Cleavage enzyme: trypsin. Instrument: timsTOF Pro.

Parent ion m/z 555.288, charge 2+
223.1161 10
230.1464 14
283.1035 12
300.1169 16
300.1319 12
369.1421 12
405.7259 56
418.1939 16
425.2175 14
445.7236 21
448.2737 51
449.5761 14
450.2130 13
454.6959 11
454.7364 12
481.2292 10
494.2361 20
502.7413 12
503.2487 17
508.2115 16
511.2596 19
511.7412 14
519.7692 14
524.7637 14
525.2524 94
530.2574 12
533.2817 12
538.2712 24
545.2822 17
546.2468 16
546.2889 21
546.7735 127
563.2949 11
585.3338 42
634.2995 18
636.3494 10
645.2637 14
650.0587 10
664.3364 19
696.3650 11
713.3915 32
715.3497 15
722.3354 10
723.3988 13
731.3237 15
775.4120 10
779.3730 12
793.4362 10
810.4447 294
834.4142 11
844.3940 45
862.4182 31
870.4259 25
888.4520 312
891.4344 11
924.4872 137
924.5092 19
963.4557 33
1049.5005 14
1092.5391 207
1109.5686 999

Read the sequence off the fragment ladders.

With a charge of 2+, the precursor at m/z 555.288 amounts to 1108.561 Da as a neutral molecule.

From the C-terminus, the y series, with water plus one proton (19.018) as its origin:
y 448.2737: +429.2559 = an unassigned stretch
y 585.3338: +137.0601 = H
y 713.3915: +128.0577 = Q
y 810.4447: +97.0532 = P
y 924.4872: +114.0425 = N
Step from the last y ion to MH+: 185.08 = perhaps A + N, or G + Q (order unknown)

b series, N-terminal residue first, counted from a proton (1.007):
b 300.1319: +299.1246 = an unassigned stretch
b 862.4182: +562.2863 = an unassigned stretch
b 963.4557: +101.0375 = T
Last b ion to whole peptide (MH+, less water): 128.10 = K

b 862.4182 plus y 448.2737 differs from the neutral mass plus two protons by 200.12 = perhaps L/I + S, or T + V (order unknown)

From these steps alone: [185.08]NPQH[200.12]TK.

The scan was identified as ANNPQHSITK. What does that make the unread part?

185.08 = AN (calculated 185.080)
200.12 = SI (calculated 200.116)
The peptide's calculated mass is 1108.563 Da.

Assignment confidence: 0.99
Fragment assignments: 1109.57 -> prec | 810.44 -> y(7) | 924.49 -> y(8) | 546.77 -> prec-NH3++ | 405.73 -> y(7)++ | 448.27 -> y(4) | 585.33 -> y(5) | 963.46 -> b(9) | 713.39 -> y(6) | 862.42 -> b(8) | 664.34 -> internal PQHSIT | 511.26 -> y(9)-NH3++ | 508.21 -> b(5)-NH3 | 731.32 -> b(7)-H2O | 230.15 -> y(2)-H2O | 519.77 -> y(9)++ | 283.10 -> b(3)-NH3 | 300.13 -> b(3) | 563.29 -> internal PQHSI | 696.37 -> y(6)-NH3 | 834.41 -> a(8)